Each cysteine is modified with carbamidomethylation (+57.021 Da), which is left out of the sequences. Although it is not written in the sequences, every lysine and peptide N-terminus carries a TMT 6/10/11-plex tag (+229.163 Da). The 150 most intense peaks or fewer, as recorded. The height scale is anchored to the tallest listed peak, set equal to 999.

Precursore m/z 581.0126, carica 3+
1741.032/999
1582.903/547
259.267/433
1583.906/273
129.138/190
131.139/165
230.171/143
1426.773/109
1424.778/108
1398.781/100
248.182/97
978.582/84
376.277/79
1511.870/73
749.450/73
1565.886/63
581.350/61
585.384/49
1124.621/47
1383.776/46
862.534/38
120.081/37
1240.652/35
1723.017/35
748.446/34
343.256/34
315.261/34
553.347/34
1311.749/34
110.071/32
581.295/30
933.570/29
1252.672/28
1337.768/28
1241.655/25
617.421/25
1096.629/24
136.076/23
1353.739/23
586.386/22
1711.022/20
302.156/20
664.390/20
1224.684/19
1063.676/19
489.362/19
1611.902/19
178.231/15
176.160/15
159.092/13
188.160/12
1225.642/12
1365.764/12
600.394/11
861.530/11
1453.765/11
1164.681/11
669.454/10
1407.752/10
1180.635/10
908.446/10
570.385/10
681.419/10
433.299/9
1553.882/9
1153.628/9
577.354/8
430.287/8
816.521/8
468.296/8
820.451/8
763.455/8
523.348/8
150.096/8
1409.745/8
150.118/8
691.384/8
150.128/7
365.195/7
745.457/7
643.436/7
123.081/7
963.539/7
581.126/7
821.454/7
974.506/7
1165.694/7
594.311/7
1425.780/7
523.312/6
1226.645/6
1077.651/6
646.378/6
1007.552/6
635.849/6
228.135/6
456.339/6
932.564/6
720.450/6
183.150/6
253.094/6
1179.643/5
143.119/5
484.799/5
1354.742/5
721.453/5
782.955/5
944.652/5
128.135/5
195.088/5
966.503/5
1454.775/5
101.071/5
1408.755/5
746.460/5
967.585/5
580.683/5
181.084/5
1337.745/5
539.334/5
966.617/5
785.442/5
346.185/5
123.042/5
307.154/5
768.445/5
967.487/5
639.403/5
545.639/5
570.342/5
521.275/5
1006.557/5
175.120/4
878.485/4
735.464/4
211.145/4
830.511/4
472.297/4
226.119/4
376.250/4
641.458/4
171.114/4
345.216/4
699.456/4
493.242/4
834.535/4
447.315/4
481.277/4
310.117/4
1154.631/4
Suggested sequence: LSFSVPIEQIK and a sodium ion in place of a proton (+21.982 Da), position not fixed by the fragments (prob. 40%); or anything else (prob. 60%)
Precursor neutral mass: 1740.016 Da
Fragment assignments: 376.277 = y1 +K | 489.362 = y2 +I | 617.421 = y3 +Q | 768.445 = y4 +E(+21.98) | 978.582 = y6 +PI | 1077.651 = y7 +V | 539.334 = y7 2+ | 1164.681 = y8 +S | 1311.749 = y9 +F | 1398.781 = y10 +S | 343.256 = b1 +L | 430.287 = b2 +S | 577.354 = b3 +F | 664.390 = b4 +S | 763.455 = b5 +V | 1124.621 = b8 +PIE(+21.98) | 1252.672 = b9 +Q | 1365.764 = b10 +I | 600.394 = y3-NH3 | 481.277 = y6-NH3 2+ | 691.384 = y10-NH3 2+ | 646.378 = b4-H2O | 315.261 = a1 | 735.464 = a5 | 1096.629 = a8 | 1224.684 = a9 | 1337.768 = a10 | 1741.032 = parent | 101.071 = imm Q | 120.081 = imm F | 230.171 = cleaved tag | 128.135 = tag reporter | 129.138 = tag reporter | 131.139 = tag reporter | 1165.694 = y8 isotope

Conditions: The biological source of the sample is Bacillus subtilis PY79. The digest was prepared with trypsin. Instrument used: Orbitrap Fusion.